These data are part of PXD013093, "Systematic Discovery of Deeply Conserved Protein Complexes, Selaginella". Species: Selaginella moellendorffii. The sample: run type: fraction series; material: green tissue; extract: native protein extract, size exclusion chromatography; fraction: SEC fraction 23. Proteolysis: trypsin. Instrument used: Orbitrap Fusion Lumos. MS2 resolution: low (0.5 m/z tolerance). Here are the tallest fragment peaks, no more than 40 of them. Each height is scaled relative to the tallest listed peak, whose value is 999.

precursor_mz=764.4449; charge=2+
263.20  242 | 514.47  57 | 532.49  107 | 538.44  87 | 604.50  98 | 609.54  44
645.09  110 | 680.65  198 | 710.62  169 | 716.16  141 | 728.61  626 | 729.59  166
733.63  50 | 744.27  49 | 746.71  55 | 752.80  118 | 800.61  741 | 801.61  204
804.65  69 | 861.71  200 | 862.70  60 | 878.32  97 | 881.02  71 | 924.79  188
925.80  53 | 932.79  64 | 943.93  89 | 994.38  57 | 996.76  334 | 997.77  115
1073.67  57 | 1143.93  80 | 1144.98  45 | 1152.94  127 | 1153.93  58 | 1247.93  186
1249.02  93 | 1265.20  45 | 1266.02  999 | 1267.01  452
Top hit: LGLTFPVPVEVLPF - probable, 90%
Modifications: none; Precursor error: +0.3 ppm; Matched intensity: 76%; Neutral mass: 1526.875 Da; Cleavage: one end was not made by the enzyme
Peak identities: 263.20 is y2 +PF | 604.50 is y5 +EVL | 800.61 is y7 +PV | 996.76 is y9 +PV | 1143.93 is y10 +F | 532.49 is b5 | 728.61 is b7 +PV | 924.79 is b9 +PV | 1152.94 is b11 +EV | 1266.02 is b12 +L | 514.47 is b5-H2O | 710.62 is b7-H2O | 1247.93 is b12-H2O | 729.59 is b7 isotope | 801.61 is y7 isotope | 925.80 is b9 isotope | 997.77 is y9 isotope | 1144.98 is y10 isotope | 1153.93 is b11 isotope | 1249.02 is b12-H2O isotope | 1267.01 is b12 isotope